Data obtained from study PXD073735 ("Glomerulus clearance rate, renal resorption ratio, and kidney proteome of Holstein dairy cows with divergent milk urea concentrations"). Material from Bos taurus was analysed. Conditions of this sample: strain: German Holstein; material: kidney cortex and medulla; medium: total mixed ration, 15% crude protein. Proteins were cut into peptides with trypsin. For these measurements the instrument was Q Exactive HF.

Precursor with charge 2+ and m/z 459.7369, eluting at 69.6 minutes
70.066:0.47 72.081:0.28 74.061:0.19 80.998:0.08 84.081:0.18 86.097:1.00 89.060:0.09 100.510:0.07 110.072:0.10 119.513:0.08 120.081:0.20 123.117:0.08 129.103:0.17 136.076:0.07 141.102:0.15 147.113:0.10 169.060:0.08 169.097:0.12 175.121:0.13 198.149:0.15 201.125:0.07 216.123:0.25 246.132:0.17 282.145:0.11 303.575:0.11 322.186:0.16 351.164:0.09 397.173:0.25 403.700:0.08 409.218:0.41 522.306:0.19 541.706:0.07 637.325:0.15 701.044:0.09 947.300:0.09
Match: [Gln->pyro-Glu]-QGLDLSFR, probability 99%
Mods: cyclisation to pyroglutamate on the N-terminus
Calculated mass: 917.4607 Da
Intensity explained: 45%
Bond coverage: 6 of 7
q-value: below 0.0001
Protein's organism: Bos taurus
Precursor neutral mass: 917.459 Da
Explained peaks:
70.066:0.47 [none] 72.081:0.28 [none] 74.061:0.19 [none] 80.998:0.08 [none] 84.081:0.18 [none] 86.097:1.00 [immonium L/I] 89.060:0.09 [none] 100.510:0.07 [none] 110.072:0.10 [none] 119.513:0.08 [none] 120.081:0.20 [immonium F] 123.117:0.08 [none] 129.103:0.17 [none] 136.076:0.07 [none] 141.102:0.15 [none] 147.113:0.10 [none] 169.060:0.08 [b2] 169.097:0.12 [none] 175.121:0.13 [y1] 198.149:0.15 [none] 201.125:0.07 [int. LS] 216.123:0.25 [none] 246.132:0.17 [none] 282.145:0.11 [b3] 303.575:0.11 [none] 322.186:0.16 [y2] 351.164:0.09 [none] 397.173:0.25 [b4] 403.700:0.08 [none] 409.218:0.41 [y3] 522.306:0.19 [y4] 541.706:0.07 [none] 637.325:0.15 [y5] 701.044:0.09 [none] 947.300:0.09 [none]